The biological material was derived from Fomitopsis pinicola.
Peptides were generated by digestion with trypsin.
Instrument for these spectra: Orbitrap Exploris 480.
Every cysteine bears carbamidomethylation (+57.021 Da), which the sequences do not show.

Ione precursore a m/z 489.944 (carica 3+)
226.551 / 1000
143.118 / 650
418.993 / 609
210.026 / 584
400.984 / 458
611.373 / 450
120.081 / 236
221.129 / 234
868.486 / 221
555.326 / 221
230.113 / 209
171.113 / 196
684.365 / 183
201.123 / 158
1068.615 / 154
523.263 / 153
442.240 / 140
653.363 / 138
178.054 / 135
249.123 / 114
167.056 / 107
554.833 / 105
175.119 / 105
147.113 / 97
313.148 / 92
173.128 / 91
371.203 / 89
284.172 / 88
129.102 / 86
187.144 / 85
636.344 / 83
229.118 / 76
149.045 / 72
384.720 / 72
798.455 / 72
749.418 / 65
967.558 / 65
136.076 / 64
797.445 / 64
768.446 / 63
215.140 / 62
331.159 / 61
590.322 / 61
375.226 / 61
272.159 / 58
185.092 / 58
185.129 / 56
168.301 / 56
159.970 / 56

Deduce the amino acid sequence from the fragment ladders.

Precursor (3+) at m/z 489.944: neutral mass 1466.810 Da.

Stepping through the y ions from the C-terminus, beginning from water plus a proton (19.018):
y1 147.113: +128.095 = K
y2 284.172: +137.059 = H
y3 371.203: +87.031 = S
y4 442.240: +71.037 = A
y5 555.326: +113.086 = L/I
y6 684.365: +129.039 = E
y7 797.445: +113.080 = L/I
y8 868.486: +71.041 = A
y9 967.558: +99.072 = V
y10 1068.615: +101.057 = T
Mass difference, last y ion to MH+: 399.20 = a gap that this step does not resolve

The b ladder begins at 1.007 (a proton) and is read from the N-terminus:
b2 171.113: +170.106 = a gap that could be A + V, or G + L/I
b3 272.159: +101.046 = T

Between the cleavages of b 272.159 and y 1068.615, by the precursor mass: 128.05 = Q

These steps get as far as [170.106]TQTVALELASHK, leaving the gaps open. Read L as L or I.

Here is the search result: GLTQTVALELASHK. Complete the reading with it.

GL weighs 170.106, for the gap of 170.106.
Total: 1466.809 Da calculated, 1466.810 Da from the precursor.

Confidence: 99%
Peak identities: y1-H2O at 129.102, a2 at 143.118, y1 at 147.113, b2 at 171.113, b3 at 272.159, y2 at 284.172, internal TQT-H2O at 313.148, internal TQT at 331.159, y3 at 371.203, y4 at 442.240, y5 at 555.326, y11-NH3 2+ at 590.322, b7-H2O at 653.363, y6 at 684.365, y7 at 797.445, y8 at 868.486, y9 at 967.558, y10 at 1068.615